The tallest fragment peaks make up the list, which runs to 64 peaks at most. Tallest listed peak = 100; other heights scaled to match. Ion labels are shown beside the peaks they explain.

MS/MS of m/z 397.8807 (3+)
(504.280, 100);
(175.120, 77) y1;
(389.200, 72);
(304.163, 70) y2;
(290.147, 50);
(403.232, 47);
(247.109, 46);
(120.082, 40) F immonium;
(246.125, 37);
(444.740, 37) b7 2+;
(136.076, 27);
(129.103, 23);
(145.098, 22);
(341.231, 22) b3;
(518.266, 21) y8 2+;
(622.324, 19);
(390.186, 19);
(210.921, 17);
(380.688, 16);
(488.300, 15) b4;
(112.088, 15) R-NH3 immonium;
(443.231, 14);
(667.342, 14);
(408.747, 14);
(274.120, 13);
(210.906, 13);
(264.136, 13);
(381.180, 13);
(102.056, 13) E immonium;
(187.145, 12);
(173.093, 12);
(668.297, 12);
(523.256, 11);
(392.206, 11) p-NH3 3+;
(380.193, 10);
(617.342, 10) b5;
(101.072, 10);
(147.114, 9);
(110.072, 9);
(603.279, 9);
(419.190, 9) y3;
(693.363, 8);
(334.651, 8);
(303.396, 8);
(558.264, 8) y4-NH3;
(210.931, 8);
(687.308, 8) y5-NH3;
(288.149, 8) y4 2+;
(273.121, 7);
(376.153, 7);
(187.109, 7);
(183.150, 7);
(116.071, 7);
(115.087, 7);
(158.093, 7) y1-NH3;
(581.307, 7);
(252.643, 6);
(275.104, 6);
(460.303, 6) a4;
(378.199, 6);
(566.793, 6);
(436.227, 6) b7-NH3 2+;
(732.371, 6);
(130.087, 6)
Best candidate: RLAFERDER [near certain]
Mods: none
Theoretical neutral mass: 1190.6156 Da
Error: +3.9 ppm
Explained intensity: 32%
Cleavages seen: 7 of 8
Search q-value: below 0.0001
Order not shown by the fragments: L2-A3

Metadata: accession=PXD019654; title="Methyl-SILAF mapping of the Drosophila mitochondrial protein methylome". This sample is of Drosophila melanogaster origin. The peptides come from proteins digested with trypsin. Fragmentation = HCD.